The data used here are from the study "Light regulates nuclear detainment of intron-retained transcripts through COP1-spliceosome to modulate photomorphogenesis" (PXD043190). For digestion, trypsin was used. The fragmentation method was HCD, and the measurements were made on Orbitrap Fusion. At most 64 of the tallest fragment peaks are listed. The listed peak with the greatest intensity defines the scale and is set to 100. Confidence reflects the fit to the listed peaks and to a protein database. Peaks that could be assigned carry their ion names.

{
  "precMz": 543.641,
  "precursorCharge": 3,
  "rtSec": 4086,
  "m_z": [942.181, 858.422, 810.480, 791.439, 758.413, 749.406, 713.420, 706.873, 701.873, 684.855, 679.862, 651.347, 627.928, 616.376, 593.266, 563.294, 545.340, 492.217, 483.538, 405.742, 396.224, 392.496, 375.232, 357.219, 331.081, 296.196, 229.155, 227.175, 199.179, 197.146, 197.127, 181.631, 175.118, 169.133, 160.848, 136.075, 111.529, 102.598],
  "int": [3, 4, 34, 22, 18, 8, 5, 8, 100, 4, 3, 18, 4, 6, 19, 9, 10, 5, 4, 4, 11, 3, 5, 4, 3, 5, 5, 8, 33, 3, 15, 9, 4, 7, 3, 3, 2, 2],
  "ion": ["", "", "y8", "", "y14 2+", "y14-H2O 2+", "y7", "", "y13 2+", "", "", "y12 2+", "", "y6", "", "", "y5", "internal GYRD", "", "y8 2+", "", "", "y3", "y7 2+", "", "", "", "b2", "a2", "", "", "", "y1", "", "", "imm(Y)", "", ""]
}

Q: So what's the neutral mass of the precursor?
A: 1627.901 Da, found by subtracting 1.00728 from the m/z and multiplying the difference by 3.

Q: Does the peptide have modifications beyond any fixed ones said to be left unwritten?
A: No, nothing to report.

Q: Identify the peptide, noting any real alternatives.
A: LLTGYRDPPAGISIR [0.99]